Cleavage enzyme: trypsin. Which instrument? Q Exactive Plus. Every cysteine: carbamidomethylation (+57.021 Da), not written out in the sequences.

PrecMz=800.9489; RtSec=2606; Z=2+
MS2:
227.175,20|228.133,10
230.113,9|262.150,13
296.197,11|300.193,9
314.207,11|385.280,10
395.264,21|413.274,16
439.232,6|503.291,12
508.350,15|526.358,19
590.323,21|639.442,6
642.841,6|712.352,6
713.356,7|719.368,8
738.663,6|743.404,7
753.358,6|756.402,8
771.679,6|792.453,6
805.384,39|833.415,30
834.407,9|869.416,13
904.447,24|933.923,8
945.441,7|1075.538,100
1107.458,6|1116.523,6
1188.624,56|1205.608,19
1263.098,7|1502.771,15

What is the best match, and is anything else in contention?
ILSVLLENESGALSR
Certainty: confident

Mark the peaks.
y10 1075.538 | y11 1188.624 | y8 833.415 | y6 590.323 | b4-H2O 395.264 | b2 227.175 | b5 526.358 | b4 413.274 | b5-H2O 508.350 | y2 262.150 | y5 503.291 | b3 314.207 | b3-H2O 296.197 | a4 385.280 | internal LSV 300.193 | y7 719.368 | b6 639.442